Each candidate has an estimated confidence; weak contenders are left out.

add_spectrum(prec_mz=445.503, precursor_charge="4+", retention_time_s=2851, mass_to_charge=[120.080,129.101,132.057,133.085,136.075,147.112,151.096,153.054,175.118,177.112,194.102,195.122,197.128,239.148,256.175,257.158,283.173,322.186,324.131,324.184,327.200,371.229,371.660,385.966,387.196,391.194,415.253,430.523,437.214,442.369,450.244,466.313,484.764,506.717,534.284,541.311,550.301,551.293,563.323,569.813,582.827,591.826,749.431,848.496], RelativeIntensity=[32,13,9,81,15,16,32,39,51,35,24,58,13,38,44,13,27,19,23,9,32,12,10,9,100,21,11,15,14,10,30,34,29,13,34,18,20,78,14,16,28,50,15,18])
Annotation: 175.118 y1+ | 194.102 y3++ | 322.186 int. AHL | 324.131 b3+ | 324.184 b6++ | 387.196 y3+ | 437.214 b4+ | 484.764 b9++ | 541.311 b10++ | 550.301 b5+ | 582.827 b11-H2O++ | 591.826 b11++
Best match: DAHLIPLAHLTPLPDR (confident, 99%)
Modified residues: none | Chemical formula: C81H131N23O22 | Bonds covered: 9 of 15 | Protein match: C2H2-type domain-containing protein (CELE_T20F7.1, O02169) | Taxon: Caenorhabditis elegans | Stretches of unproven order: D1-H3, L7-H9, P12-L13, P14-D15

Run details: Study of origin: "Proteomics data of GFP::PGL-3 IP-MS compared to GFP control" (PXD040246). Organism: Caenorhabditis elegans. The sample: material: embryos; treatment: heat stress (26 °C); extract: GFP-Trap immunoprecipitation. The proteins had been digested by trypsin. How were the spectra acquired? On Orbitrap Exploris 480, using HCD.